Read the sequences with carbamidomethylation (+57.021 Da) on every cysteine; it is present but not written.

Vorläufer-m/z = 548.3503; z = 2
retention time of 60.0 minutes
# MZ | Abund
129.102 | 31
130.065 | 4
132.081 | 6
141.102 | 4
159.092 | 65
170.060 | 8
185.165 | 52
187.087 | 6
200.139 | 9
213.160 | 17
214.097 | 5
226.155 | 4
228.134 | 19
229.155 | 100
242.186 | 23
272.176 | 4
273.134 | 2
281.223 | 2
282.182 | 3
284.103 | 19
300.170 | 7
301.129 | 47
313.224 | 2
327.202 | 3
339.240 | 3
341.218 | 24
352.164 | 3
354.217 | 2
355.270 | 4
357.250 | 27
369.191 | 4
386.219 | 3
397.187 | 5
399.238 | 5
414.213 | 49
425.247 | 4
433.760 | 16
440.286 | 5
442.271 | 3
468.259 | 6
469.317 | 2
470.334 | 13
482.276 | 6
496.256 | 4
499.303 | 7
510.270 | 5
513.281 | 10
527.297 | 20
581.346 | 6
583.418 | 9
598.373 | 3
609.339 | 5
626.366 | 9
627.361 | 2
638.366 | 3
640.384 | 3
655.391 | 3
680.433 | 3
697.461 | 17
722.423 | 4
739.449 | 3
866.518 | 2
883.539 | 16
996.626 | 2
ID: VLWNILKPL
Confidence: 99%
Could also be: none in contention
Elemental formula: C55H90N12O11 | Mass error: +0.8 ppm | Share of listed intensity explained: 79% | Backbone bonds with an ion: 7 of 8 | Protein match: Rho GTPase-activating protein 8 (ARHGAP8, P85298) | Residues: 150-158 | Observed mass: 1094.686 Da | Stretches of unproven order: P8-L9
Ion assignments: Imm-W at 159.092, a2 at 185.165, internal NI-28 at 200.139, b2 at 213.160, internal KP at 226.155, internal NI at 228.134, y2 at 229.155, internal LK at 242.186, internal LW-28 at 272.176, internal WN-28 at 273.134, internal LW at 300.170, internal WN at 301.129, y3-18 at 339.240, internal NIL at 341.218, internal ILK at 355.270, y3 at 357.250, b3 at 399.238, internal LWN at 414.213, y7-17^2 at 433.760, y7^2 at 442.271, y4 at 470.334, b4-17 at 496.256, b4 at 513.281, internal LWNI at 527.297, y5 at 583.418, a5 at 598.373, b5-17 at 609.339, b5 at 626.366, y6-17 at 680.433, y6 at 697.461, b6-17 at 722.423, b6 at 739.449, y7-17 at 866.518, y7 at 883.539, y8 at 996.626

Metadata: Organism: Homo sapiens. Fragmentation was carried out by HCD.